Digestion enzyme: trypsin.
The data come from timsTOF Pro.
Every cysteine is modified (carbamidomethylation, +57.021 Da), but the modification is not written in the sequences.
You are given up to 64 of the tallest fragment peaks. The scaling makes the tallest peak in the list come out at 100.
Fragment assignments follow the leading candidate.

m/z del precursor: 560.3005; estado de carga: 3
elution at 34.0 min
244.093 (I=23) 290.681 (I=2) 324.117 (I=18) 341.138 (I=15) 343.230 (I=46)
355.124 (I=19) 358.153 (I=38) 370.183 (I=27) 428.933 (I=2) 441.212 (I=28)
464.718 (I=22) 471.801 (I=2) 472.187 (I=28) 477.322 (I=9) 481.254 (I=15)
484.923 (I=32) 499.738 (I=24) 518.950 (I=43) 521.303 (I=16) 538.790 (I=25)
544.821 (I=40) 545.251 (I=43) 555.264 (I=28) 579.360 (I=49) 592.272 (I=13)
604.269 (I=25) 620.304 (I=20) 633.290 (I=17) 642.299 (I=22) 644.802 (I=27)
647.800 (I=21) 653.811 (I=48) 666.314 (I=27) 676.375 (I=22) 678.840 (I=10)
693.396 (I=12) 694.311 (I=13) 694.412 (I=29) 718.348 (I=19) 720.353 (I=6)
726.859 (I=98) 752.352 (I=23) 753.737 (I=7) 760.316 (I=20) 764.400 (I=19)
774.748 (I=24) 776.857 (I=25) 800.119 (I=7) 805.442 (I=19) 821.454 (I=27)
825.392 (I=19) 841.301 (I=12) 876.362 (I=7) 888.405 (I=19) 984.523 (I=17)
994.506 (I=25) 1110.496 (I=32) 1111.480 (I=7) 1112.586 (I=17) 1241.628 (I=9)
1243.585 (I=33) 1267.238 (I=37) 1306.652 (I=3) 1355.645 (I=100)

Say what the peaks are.
343.230  y3
579.360  y5
693.396  y6
821.454  y7
984.523  y8
1112.586  y9
1241.628  y10
1355.645  y11
726.859  y12++
676.375  y6-NH3
718.348  y12-NH3++
760.316  int. PNEQYQ

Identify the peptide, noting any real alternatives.
LLPNEQYQNVHPVK [99%]

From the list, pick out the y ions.
y3, y5, y6, y7, y8, y9, y10, y11 and y12.